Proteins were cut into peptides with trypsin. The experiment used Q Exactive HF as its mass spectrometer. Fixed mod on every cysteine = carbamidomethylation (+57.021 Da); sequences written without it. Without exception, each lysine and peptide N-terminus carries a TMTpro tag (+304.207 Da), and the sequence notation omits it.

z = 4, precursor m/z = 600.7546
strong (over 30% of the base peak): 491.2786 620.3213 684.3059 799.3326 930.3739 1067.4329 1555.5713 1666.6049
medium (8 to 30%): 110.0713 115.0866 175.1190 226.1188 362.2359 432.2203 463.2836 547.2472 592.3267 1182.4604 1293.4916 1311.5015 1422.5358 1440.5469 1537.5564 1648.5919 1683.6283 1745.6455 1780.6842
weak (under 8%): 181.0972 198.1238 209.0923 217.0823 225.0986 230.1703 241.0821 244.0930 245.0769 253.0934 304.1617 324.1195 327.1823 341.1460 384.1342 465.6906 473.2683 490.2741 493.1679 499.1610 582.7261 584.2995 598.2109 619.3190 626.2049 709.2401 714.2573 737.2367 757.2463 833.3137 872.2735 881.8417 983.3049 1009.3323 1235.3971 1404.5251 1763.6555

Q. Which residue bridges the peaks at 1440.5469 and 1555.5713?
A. The spacing of 115.0244 matches aspartate (D), whose residue mass is 115.0269.

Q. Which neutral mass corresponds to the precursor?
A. It is 2398.989 Da, since (m/z − 1.00728) × 4 gives that value.

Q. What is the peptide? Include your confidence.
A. GEEPQDEEDHMDHDQER - 0.99

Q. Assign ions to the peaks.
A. 110.0713: immonium H, 175.1190: y1, 198.1238: internal PQ-CO, 217.0823: internal DE-CO, 225.0986: internal DH-CO, 226.1188: internal PQ, 244.0930: internal QD, 245.0769: internal DE, 253.0934: internal DH, 304.1617: y2, 341.1460: internal PQD, 362.2359: b1, 384.1342: internal DHM, 432.2203: y3, 463.2836: a2, 465.6906: y7 2+, 473.2683: b2-H2O, 491.2786: b2, 499.1610: internal DHMD, 547.2472: y4, 582.7261: y9-H2O 2+, 592.3267: a3, 620.3213: b3, 684.3059: y5, 714.2573: internal PQDEED, 799.3326: y6, 833.3137: y13-H2O 2+, 881.8417: y14-H2O 2+, 930.3739: y7, 1067.4329: y8, 1182.4604: y9, 1293.4916: y10-H2O, 1311.5015: y10, 1422.5358: y11-H2O, 1440.5469: y11, 1537.5564: y12-H2O, 1555.5713: y12, 1666.6049: y13-NH3, 1683.6283: y13, 1763.6555: y14-NH3, 1780.6842: y14

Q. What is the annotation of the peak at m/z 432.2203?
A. You are looking at y3 at m/z 432.2203, which corresponds to the last 3 residues (QER), charge 1+.

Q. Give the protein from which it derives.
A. AP-3 complex subunit delta-1 (Ap3d1, F7F0K5), residues 903 to 919.

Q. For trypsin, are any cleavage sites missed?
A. Zero missed sites.